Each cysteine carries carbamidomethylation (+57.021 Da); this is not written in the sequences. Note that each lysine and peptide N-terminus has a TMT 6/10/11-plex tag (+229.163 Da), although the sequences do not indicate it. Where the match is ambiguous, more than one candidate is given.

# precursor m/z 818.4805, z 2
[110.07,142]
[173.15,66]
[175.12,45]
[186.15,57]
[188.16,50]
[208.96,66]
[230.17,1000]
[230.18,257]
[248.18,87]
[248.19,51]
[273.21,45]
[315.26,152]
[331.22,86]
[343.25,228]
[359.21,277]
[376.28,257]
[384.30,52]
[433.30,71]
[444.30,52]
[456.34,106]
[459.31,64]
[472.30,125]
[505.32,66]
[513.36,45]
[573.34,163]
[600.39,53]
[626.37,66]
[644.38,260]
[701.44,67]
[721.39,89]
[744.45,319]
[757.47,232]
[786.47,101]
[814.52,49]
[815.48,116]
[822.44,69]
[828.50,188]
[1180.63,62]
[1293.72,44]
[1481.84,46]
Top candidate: LLGSTLTSEEK
Confidence: near certain
Elemental formula: C66[13C]8H128N14[15N]2O24
Monoisotopic mass: 1634.9496 Da
Matched intensity: 43%
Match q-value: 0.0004
From protein: Actin-related protein 5 (ACTR5, Q9H9F9)
Location: 284-294
Residues the ladder does not order: S8-E9
Peaks accounted for: 376.28 = y1; 505.32 = y2; 721.39 = y4; 822.44 = y5; 1180.63 = y9; 1293.72 = y10; 343.25 = b1; 456.34 = b2; 513.36 = b3; 600.39 = b4; 701.44 = b5; 814.52 = b6; 315.26 = a1; 230.17 = cleaved tag

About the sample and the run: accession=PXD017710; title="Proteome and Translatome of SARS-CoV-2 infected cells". Source organism: Homo sapiens. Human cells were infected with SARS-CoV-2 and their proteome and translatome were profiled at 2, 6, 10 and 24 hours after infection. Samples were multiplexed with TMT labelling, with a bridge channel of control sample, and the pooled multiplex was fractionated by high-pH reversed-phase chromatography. The sample: run type: fraction series; material: cells; fraction: 5. Proteolytic enzyme: trypsin. Fragmentation: HCD; instrument: Q Exactive HF.